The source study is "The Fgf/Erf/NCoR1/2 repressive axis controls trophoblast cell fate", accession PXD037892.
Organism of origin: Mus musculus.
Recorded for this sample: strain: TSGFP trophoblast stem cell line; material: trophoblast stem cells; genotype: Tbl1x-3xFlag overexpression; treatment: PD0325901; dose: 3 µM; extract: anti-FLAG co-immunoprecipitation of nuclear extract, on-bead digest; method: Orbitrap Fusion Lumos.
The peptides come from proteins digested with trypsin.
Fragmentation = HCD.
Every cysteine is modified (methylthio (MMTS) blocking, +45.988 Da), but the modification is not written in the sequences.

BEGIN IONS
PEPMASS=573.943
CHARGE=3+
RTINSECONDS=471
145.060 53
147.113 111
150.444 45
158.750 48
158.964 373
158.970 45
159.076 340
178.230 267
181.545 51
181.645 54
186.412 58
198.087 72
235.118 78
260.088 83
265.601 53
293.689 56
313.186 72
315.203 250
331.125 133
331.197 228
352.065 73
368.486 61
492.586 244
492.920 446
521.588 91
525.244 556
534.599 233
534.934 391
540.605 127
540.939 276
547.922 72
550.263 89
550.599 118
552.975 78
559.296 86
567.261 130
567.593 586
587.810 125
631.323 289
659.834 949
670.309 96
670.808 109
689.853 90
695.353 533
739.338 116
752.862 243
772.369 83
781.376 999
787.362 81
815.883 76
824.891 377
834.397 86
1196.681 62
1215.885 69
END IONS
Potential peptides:
- ASGDAGSGSRPHHSTPAK	high
PTMs: none
Elemental formula: C69H110N26O26
Explained intensity: 49%
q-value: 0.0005
From protein: General transcription factor 3C polypeptide 1 (Gtf3c1, Q8K284)
Location: 505-522
Protein's organism: Mus musculus
What each peak is:
- int SG, 145.060
- y1, 147.113
- b2, 159.076
- b3-H2O, 198.087
- int PH, 235.118
- int SGD, 260.088
- y3, 315.203
- b4, 331.125
- y17³⁺, 550.263
- y17³⁺+i, 550.599
- y10²⁺, 559.296
- y11²⁺, 587.810
- y12²⁺, 631.323
- y13²⁺, 659.834
- y14²⁺, 695.353
- y15²⁺, 752.862
- y16-H2O²⁺, 772.369
- y16²⁺, 781.376
- b17²⁺, 787.362
- y17-H2O²⁺, 815.883
- y17²⁺, 824.891